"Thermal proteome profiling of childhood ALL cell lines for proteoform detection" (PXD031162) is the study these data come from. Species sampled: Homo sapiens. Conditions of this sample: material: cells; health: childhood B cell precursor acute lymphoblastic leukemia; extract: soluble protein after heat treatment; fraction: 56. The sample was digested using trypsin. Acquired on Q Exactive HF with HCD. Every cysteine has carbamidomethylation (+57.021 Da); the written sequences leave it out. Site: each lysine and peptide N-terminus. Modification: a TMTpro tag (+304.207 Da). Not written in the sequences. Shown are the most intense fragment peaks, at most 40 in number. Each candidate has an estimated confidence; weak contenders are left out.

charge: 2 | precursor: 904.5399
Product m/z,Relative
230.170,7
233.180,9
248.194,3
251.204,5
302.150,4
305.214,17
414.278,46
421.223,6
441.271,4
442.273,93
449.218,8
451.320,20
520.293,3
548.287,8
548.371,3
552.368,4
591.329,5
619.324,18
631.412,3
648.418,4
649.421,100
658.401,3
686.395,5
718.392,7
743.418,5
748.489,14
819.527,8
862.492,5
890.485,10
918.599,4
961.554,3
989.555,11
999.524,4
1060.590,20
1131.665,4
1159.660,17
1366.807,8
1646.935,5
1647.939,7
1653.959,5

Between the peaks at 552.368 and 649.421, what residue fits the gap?
With a residue mass of 97.053, proline (P) matches the gap of 97.053.

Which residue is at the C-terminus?
It is lysine (K).

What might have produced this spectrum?
HPFGFVAVPTK [0.99]

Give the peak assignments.
internal-PFG 302.150
whole tag 305.214
a(1) 414.278
b(1) 442.273
internal-PFGF 449.218
y(1) 451.320
internal-PFGFV 548.287
y(2) 552.368
internal-PFGFVA 619.324
y(3)-H2O 631.412
y(3) 649.421
a(3) 658.401
b(3) 686.395
b(4) 743.418
y(4) 748.489
y(5) 819.527
a(5) 862.492
b(5) 890.485
y(6) 918.599
a(6) 961.554
b(6) 989.555
b(7) 1060.590
a(8) 1131.665
b(8) 1159.660
y(10) 1366.807

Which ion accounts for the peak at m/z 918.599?
The ion y(6) accounts for m/z 918.599: the last 6 residues (VAVPTK), charge 1+.

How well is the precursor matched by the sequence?
Computed m/z 904.5394, giving +0.6 ppm error.

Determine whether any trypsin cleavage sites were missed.
Zero.